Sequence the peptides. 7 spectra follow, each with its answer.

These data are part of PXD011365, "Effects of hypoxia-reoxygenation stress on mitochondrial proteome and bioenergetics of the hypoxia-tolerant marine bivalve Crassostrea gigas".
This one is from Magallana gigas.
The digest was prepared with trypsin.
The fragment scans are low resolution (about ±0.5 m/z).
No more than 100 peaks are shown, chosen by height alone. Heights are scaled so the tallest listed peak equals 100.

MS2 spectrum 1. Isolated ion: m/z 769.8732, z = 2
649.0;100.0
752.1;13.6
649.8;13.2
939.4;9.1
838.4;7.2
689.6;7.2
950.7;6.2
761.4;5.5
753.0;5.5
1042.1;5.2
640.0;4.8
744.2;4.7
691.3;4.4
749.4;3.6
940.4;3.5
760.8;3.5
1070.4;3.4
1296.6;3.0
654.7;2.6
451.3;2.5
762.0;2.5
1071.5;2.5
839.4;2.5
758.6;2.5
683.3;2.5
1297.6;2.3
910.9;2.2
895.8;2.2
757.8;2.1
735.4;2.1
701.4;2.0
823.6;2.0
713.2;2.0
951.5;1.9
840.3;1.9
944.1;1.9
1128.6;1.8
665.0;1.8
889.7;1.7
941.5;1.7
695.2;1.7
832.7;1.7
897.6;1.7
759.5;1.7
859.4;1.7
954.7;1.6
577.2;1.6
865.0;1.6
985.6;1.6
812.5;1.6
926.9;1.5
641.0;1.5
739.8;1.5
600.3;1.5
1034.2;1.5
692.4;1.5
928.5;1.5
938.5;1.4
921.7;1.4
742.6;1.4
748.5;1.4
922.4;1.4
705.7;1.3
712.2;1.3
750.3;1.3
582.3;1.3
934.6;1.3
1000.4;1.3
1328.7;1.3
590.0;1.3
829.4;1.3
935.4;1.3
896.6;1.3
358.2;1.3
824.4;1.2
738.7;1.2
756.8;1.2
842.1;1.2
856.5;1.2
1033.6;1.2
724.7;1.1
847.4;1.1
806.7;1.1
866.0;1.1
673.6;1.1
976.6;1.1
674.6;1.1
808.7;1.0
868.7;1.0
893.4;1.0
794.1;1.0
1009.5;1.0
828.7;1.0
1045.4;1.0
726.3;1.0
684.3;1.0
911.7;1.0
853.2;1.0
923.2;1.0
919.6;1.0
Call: ELPEMTFNTEVTK
Est. probability: 99%
Modified residues: none
Explained peaks: 451.3 b4-H2O, 649.0 y11 2+, 683.3 b6-H2O, 684.3 b6-H2O isotope, 691.3 y6, 692.4 y6 isotope, 701.4 b6, 760.8 p-H2O 2+, 838.4 y7, 839.4 y7 isotope, 939.4 y8, 940.4 y8 isotope, 1070.4 y9, 1071.5 y9 isotope, 1296.6 y11, 1297.6 y11 isotope

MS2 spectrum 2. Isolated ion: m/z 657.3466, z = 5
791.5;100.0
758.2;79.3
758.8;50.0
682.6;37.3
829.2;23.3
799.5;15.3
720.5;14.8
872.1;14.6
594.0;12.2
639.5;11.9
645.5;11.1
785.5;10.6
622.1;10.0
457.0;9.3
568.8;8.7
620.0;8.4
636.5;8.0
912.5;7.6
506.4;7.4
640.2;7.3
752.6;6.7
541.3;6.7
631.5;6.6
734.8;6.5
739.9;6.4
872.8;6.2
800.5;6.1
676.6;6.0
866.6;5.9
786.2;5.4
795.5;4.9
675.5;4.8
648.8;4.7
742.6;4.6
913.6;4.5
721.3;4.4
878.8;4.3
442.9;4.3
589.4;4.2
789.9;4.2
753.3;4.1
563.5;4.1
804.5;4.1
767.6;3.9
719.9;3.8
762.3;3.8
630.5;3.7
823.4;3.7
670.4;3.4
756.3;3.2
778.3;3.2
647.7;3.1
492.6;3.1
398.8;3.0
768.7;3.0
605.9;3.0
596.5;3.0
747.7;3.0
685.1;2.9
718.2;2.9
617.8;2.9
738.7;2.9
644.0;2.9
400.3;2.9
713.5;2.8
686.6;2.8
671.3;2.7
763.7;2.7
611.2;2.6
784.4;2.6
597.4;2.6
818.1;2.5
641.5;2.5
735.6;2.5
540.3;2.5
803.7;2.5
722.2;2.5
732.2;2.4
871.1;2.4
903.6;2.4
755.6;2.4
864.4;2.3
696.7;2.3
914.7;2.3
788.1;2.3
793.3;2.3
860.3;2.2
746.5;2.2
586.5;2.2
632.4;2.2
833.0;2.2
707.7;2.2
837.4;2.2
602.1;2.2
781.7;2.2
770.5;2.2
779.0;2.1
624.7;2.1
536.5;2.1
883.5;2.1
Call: KIEGLEELVNLEELYASHNGIEKVEGLEK
Est. probability: 99%
Modified residues: none
Explained peaks: 457.0 b8 2+, 541.3 b5, 620.0 b11 2+, 639.5 y17 3+, 670.4 b6, 682.6 y18 3+, 720.5 y13 2+, 758.2 y20 3+, 791.5 y21 3+, 799.5 b7, 800.5 b7 isotope, 872.1 y23 3+, 912.5 b8, 913.6 b8 isotope

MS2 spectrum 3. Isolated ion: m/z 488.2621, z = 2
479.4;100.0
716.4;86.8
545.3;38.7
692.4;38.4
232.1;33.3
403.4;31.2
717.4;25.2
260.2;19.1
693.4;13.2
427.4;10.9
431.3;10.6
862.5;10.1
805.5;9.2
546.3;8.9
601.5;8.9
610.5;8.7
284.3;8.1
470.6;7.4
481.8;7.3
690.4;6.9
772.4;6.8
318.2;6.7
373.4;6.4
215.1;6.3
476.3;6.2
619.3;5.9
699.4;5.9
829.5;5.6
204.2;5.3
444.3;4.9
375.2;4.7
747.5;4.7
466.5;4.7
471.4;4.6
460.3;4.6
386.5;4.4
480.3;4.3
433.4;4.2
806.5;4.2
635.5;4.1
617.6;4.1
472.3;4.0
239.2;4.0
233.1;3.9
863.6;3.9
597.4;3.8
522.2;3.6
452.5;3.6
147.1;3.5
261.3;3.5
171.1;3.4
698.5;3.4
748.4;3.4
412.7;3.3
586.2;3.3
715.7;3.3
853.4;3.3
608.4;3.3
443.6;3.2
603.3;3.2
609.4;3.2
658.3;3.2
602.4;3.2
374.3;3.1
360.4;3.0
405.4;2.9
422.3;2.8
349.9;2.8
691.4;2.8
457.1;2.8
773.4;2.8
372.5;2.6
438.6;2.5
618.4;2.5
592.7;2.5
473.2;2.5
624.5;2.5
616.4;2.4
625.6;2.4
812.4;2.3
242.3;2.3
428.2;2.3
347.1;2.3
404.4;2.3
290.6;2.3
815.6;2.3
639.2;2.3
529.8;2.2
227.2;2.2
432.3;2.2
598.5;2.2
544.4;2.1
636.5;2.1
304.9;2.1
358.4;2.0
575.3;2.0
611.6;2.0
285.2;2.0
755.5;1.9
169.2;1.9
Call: C[Carbamidomethyl]VDDLLIK
Est. probability: 99%
Modified residues: carbamidomethylation on C1
Explained peaks: 147.1 y1, 232.1 a2, 260.2 b2, 373.4 y3, 375.2 b3, 479.4 p-H2O 2+, 601.5 y5, 602.4 y5 isotope, 603.3 b5, 716.4 y6, 717.4 y6 isotope, 815.6 y7, 829.5 b7

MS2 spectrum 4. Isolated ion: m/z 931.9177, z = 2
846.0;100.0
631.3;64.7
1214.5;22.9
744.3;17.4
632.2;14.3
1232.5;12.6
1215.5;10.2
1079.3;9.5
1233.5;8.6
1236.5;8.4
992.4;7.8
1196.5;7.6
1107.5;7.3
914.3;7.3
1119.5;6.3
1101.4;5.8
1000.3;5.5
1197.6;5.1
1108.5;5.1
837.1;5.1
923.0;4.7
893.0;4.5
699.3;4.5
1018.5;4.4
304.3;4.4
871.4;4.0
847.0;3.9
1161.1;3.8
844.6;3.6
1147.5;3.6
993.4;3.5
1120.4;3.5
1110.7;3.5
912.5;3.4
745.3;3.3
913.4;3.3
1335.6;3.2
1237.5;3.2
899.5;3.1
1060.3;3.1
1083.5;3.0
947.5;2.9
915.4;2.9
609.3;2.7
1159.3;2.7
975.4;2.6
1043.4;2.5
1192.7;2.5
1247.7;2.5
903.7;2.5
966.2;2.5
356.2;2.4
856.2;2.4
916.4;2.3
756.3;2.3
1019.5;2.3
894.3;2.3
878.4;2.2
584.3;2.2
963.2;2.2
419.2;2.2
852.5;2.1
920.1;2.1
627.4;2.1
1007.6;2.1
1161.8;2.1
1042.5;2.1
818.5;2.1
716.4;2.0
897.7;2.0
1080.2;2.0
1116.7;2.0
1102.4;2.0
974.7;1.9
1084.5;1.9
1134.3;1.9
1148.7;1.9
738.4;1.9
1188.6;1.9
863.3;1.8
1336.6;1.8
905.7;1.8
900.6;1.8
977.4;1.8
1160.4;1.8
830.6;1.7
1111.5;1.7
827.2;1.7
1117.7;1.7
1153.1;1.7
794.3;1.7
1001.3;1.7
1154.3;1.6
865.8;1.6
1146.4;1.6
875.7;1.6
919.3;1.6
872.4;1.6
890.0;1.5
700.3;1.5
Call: TAPEEVEDFTLPDDER
Est. probability: 99%
Modified residues: none
Explained peaks: 419.2 y3, 609.3 b6-H2O, 627.4 b6, 631.3 y5, 632.2 y5 isotope, 744.3 y6, 745.3 y6 isotope, 756.3 b7, 846.0 y14 2+, 871.4 b8, 872.4 b8 isotope, 975.4 y8-NH3, 992.4 y8, 993.4 y8 isotope, 1000.3 b9-H2O, 1001.3 b9-H2O isotope, 1018.5 b9, 1019.5 b9 isotope, 1101.4 b10-H2O, 1102.4 b10-H2O isotope, 1107.5 y9, 1108.5 y9 isotope, 1119.5 b10, 1120.4 b10 isotope, 1214.5 b11-H2O, 1215.5 b11-H2O isotope, 1232.5 b11, 1233.5 b11 isotope, 1236.5 y10, 1237.5 y10 isotope, 1335.6 y11, 1336.6 y11 isotope

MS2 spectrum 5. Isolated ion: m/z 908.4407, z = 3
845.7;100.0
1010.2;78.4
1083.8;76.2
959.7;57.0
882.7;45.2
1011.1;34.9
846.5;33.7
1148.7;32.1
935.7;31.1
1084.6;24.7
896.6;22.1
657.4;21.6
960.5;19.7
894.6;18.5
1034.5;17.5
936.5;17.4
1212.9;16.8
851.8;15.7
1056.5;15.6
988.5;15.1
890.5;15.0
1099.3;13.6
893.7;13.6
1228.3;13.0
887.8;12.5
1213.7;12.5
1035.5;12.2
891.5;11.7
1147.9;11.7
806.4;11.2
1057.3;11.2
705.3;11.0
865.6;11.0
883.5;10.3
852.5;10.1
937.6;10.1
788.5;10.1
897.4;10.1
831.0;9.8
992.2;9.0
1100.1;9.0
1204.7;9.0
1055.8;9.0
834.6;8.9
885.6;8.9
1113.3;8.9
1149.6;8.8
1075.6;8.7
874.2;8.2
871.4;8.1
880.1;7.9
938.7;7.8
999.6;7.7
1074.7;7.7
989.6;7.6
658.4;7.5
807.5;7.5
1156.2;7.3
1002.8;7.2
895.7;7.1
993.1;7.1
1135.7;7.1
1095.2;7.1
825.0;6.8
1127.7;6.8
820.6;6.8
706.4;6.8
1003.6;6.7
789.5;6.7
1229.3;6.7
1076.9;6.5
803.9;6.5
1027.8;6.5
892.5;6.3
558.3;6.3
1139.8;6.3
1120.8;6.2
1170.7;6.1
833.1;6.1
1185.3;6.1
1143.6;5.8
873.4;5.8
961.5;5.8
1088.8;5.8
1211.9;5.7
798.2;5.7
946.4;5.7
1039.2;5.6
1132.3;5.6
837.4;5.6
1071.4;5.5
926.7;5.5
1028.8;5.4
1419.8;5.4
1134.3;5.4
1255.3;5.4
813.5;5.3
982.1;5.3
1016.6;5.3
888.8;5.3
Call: GLEEEFTIDPQEISHILDGNVPDR
Est. probability: 90%
Modified residues: none
Explained peaks: 558.3 b5, 657.4 y6, 658.4 y6 isotope, 705.3 b6, 806.4 b7, 807.5 b7 isotope, 845.7 y15 2+, 885.6 y8, 959.7 y17 2+, 1010.2 y18 2+, 1034.5 b9, 1035.5 b9 isotope, 1083.8 y19 2+, 1135.7 y10, 1212.9 y21 2+

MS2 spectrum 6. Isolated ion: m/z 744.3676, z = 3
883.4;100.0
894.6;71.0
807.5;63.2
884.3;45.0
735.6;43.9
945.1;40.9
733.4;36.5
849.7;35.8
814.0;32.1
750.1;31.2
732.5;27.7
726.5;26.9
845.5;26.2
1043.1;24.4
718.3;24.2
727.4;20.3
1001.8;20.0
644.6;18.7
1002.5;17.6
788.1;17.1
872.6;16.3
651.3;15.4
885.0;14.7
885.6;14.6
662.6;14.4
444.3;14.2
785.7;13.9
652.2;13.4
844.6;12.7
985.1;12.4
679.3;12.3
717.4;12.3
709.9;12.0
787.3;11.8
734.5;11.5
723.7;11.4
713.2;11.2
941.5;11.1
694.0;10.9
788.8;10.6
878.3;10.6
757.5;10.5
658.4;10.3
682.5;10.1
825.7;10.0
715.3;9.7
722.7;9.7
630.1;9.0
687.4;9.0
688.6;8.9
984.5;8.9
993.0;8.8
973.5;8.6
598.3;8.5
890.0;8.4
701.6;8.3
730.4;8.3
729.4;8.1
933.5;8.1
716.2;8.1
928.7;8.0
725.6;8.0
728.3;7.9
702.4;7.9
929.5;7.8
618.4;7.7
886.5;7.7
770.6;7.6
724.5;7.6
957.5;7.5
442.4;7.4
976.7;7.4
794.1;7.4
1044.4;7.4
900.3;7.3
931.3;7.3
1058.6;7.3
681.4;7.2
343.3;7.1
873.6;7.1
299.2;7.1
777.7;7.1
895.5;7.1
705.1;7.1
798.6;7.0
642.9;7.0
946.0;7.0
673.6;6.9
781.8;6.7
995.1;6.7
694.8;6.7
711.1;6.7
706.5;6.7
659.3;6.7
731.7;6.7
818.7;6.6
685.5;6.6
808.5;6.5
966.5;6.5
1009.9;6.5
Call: DIFSAAGAPVDWEDVDVTPVK
Est. probability: 99%
Modified residues: none
Explained peaks: 343.3 y3, 444.3 y4, 658.4 y6, 662.6 b7, 701.6 y12 2+, 733.4 b8, 734.5 b8 isotope, 750.1 y13 2+, 757.5 y7, 785.7 y14 2+, 814.0 y15 2+, 849.7 y16 2+, 872.6 y8, 873.6 y8 isotope, 885.0 y17 2+, 894.6 b17 2+, 928.7 y18 2+, 945.1 b18 2+, 1043.1 b20 2+

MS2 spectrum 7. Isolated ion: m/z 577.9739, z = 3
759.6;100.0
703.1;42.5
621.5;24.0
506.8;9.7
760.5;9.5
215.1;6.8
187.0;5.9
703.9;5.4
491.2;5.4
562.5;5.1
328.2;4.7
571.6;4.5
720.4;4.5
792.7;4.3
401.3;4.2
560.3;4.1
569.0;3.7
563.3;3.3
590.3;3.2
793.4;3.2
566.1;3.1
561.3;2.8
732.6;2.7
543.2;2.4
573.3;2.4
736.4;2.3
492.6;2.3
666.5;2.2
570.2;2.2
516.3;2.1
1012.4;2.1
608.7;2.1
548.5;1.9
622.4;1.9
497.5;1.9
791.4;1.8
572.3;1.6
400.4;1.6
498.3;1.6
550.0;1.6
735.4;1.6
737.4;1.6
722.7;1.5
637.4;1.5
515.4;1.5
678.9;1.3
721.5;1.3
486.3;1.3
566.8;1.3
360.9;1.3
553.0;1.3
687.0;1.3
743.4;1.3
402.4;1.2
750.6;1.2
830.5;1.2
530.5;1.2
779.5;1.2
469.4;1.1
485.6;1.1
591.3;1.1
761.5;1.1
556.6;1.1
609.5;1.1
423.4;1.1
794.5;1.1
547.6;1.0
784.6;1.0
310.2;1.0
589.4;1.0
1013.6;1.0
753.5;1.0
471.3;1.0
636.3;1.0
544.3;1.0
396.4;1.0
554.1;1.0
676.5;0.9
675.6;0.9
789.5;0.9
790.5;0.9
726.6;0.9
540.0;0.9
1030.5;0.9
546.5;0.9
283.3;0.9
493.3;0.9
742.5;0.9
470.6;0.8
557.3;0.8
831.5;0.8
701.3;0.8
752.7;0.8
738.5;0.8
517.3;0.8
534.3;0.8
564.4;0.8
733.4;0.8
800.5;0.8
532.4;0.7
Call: DVLYVGDHIFGDILR
Est. probability: 99%
Modified residues: none
Explained peaks: 187.0 a2, 215.1 b2, 328.2 b3, 401.3 y3, 402.4 y3 isotope, 491.2 b4, 506.8 b9 2+ or y13 3+, 516.3 y4, 517.3 y4 isotope, 543.2 y9 2+, 573.3 y5, 590.3 b5, 591.3 b5 isotope, 608.7 b11 2+, 621.5 y11 2+, 666.5 b12 2+, 703.1 y12 2+, 720.4 y6, 721.5 y6 isotope, 759.6 y13 2+, 1012.4 b9, 1013.6 b9 isotope